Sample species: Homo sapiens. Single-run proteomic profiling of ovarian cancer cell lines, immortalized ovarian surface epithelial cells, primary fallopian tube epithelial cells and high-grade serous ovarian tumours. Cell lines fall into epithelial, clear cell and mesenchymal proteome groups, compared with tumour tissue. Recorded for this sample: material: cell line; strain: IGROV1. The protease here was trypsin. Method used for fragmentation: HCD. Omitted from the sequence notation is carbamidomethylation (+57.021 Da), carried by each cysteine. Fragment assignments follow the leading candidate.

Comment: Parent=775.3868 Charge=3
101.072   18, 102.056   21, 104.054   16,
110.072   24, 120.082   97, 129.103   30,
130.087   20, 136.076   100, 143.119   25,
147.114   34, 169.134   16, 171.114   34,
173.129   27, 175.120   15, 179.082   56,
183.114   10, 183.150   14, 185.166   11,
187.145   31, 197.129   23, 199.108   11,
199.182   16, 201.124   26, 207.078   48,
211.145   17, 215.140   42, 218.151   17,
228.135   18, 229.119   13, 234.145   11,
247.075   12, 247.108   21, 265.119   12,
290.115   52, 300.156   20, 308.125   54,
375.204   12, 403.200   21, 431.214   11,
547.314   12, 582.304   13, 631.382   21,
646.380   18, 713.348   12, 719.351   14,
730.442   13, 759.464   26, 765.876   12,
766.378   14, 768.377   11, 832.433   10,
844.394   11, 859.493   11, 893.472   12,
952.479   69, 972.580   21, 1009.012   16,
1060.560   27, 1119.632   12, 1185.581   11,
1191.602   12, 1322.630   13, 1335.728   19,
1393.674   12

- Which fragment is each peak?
  147.11 y1 +K, 218.15 y2 +A, 631.38 y6, 730.44 y7 +V, 859.49 y8 +E, 1060.56 y11 +GGS, 1191.60 y12 +M, 1322.63 y13 +M, 1393.67 y14 +A, 765.88 y15++ +H, 952.48 y18++ +PLY, 1009.01 y19++ +L, 207.08 b1 +[Carbamyl]-Y, 308.13 b2 +T, 129.10 y1-H2O, 130.09 y1-NH3, 201.12 y2-NH3, 290.12 b2-H2O, 403.20 b3-H2O, 179.08 a1, 143.12 int. VA-CO, 171.11 int. VA, 183.15 int. LP-CO, 187.15 int. TL-CO, 197.13 int. TL-H2O, 211.15 int. LP, 215.14 int. TL, 229.12 int. EV, 300.16 int. EVA, 582.30 int. PLYHA, 713.35 int. PLYHAM, 101.07 Imm-Q, 102.06 Imm-E, 104.05 Imm-M, 110.07 Imm-H, 136.08 Imm-Y, 766.38 y15++ 13C

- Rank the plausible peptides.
  1) [Carbamyl]-YTLPLYHAMMGGSEVAQTLAK (0.99)

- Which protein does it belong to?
  Aminopeptidase B (RNPEP, Q9H4A4), residues 603 to 623.

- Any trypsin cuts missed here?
  Missed cleavages: none.

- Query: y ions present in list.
  y1, y2, y6, y7, y8, y11, y12, y13, y14, y15, y18 and y19.